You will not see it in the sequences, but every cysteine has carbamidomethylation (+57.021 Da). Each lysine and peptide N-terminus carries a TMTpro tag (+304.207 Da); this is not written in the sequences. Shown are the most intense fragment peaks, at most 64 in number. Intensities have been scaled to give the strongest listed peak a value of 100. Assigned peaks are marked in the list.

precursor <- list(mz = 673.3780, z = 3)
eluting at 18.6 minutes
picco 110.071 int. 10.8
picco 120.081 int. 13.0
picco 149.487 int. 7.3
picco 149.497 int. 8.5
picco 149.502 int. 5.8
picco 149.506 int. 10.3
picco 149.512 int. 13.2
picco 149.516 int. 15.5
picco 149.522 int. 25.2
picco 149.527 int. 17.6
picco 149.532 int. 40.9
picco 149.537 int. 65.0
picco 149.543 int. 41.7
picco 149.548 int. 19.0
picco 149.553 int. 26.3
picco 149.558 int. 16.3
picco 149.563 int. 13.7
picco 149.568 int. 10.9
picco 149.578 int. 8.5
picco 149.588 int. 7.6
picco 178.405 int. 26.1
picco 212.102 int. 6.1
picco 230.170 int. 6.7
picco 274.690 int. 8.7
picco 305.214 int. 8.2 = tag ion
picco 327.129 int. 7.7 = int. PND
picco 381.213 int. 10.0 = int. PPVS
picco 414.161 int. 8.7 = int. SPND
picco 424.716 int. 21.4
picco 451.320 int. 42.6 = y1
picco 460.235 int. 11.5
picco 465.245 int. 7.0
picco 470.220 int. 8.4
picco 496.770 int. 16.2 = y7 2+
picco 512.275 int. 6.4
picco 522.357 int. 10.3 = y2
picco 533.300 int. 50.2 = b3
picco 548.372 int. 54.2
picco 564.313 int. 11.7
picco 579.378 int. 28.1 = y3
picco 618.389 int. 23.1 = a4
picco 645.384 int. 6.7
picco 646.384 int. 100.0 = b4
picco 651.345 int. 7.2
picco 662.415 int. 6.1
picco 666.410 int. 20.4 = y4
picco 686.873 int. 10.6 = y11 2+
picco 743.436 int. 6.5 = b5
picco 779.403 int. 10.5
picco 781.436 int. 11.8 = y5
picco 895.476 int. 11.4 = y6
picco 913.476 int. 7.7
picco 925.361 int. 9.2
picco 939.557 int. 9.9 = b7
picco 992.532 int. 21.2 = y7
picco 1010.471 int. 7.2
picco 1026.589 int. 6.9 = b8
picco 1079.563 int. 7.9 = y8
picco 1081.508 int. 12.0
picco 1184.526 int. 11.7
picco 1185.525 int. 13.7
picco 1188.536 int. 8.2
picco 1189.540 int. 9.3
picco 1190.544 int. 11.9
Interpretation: GGNLPPVSPNDSGAK
Match confidence: near certain
Also possible: n/a
PTMs: only the fixed ones
Precursor mass error: +1.6 ppm
Matched intensity: 38%
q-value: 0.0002
Protein: Protein TASOR (TASOR, Q9UK61)
Residues: 1096-1110

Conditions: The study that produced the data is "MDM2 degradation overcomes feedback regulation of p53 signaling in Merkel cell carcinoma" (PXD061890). organism=Homo sapiens. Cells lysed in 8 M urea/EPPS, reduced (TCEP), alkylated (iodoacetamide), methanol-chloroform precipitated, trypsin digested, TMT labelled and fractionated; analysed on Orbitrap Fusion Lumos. The peptides come from proteins digested with trypsin. Spectra were acquired by HCD fragmentation; the instrument was Orbitrap Fusion Lumos.